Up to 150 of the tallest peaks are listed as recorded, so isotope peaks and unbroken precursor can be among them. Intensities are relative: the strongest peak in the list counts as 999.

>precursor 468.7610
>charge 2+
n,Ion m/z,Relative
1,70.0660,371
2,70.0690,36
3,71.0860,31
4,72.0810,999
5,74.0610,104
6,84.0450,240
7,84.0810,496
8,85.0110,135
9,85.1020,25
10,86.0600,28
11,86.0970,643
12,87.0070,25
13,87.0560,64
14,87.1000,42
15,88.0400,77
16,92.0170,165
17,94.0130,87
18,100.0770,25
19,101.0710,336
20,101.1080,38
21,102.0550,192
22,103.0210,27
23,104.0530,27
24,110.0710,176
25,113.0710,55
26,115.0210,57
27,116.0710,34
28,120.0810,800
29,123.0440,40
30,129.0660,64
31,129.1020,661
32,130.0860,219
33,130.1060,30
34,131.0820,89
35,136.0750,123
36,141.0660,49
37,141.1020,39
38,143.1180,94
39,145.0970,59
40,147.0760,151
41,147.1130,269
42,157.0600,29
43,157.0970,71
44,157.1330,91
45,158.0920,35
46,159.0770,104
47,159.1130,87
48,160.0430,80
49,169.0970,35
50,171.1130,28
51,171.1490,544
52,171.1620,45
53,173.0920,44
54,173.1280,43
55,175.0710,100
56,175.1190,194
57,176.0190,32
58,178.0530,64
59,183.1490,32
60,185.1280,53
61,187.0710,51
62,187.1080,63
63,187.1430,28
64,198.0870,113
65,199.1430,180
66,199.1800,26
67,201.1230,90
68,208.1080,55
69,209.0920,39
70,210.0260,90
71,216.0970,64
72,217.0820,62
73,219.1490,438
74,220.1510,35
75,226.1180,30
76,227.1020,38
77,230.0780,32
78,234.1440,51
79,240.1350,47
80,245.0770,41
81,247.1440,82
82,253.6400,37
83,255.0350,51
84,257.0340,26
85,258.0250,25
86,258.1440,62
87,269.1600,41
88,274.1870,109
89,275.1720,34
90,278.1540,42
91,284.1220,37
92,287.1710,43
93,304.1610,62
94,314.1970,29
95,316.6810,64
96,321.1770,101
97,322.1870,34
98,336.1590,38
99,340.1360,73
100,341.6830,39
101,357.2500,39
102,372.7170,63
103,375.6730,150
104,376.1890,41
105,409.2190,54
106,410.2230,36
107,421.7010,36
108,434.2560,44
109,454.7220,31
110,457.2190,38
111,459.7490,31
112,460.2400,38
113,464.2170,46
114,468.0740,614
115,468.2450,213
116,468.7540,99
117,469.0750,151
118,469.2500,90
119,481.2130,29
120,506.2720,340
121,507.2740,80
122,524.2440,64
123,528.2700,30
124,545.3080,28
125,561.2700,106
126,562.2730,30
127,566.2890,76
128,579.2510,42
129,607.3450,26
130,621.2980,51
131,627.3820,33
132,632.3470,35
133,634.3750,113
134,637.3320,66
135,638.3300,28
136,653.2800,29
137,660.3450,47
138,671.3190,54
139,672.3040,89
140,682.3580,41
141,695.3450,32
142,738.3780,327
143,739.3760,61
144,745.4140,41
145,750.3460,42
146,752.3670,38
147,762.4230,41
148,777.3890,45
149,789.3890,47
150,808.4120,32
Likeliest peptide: VVTAYEVR
Chance of being right: 0.95
Alternative assignments: none
Elemental formula: C42H69N11O13; Monoisotopic mass: 935.5076 Da; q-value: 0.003; Precursor neutral mass: 935.507 Da
Annotated peaks:
y1 +R 175.12
y2 +V 274.19
y4 +YE 566.29
y5 +A 637.33
y6 +T 738.38
b2 +VV 199.14
y1-NH3 158.09
a2 171.15
prec-H2O^2+ 459.75
imm. V 72.08
imm. T 74.06
imm. E-H2O 84.05
imm. E 102.06
imm. Y 136.08
y5 13C 638.33
y6 13C 739.38

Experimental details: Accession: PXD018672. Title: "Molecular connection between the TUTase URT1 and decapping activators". Species of origin: Arabidopsis thaliana. enzyme=trypsin.